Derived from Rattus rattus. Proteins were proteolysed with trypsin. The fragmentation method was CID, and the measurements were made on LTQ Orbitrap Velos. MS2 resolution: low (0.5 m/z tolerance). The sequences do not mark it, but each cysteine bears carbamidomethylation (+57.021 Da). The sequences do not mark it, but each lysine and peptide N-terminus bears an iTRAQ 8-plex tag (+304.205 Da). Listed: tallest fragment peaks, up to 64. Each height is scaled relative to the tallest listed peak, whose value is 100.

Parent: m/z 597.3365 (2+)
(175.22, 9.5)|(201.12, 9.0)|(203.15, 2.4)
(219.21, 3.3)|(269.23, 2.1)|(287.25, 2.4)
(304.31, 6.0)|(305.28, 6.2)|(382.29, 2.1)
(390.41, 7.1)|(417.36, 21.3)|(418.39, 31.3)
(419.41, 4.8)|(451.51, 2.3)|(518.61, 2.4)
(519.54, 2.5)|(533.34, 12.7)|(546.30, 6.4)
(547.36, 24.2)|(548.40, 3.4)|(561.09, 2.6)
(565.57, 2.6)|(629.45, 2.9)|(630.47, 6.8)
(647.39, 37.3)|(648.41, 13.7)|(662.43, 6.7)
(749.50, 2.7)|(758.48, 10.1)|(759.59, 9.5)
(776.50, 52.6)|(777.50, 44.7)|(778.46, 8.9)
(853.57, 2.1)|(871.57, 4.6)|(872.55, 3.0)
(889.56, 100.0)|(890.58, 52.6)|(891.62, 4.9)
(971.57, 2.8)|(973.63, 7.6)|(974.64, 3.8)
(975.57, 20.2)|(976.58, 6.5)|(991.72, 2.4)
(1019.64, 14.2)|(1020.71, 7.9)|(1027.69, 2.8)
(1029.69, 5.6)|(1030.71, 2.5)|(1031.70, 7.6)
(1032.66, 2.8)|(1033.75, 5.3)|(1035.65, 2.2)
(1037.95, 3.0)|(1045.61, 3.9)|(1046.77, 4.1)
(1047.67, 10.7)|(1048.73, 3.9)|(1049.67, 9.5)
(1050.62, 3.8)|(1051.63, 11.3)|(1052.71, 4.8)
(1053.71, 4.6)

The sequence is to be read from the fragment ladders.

The precursor is at m/z 597.3365, its charge is 2+, and its neutral mass is 1192.658 Da.

Reading the y ions from the C-terminus, with water plus a proton (19.018) as the start:
y1 175.22: +156.20 = R
y2 304.31: +129.09 = E
y3 417.36: +113.05 = L/I
y4 546.30: +128.94 = E
y5 647.39: +101.09 = T
y6 776.50: +129.11 = E
Delta mass, final y ion to intact peptide (MH+): 417.17 = L/I with the terminal +304.21

b ions, from the N-terminus, starting at a proton (1.007):
b1 418.39: +417.38 = L/I with the terminal +304.21
b2 547.36: +128.97 = E
b3 648.41: +101.05 = T
b? 1019.64: +371.23 = a gap, left open
Difference between MH+ less water and the last b ion: 156.02 = R

The peptide matched here is LETEIER; its mass is calculated as 1192.661 Da. The mass differences alone cannot distinguish L from I.

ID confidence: high
Assigned peaks: 175.22 -> y1, 304.31 -> y2, 417.36 -> y3, 546.30 -> y4, 647.39 -> y5, 776.50 -> y6, 418.39 -> b1, 547.36 -> b2, 648.41 -> b3, 1019.64 -> b6, 287.25 -> y2-NH3, 629.45 -> y5-H2O, 758.48 -> y6-H2O, 390.41 -> a1, 519.54 -> a2, 749.50 -> a4, 419.41 -> b1 isotope, 548.40 -> b2 isotope, 1020.71 -> b6 isotope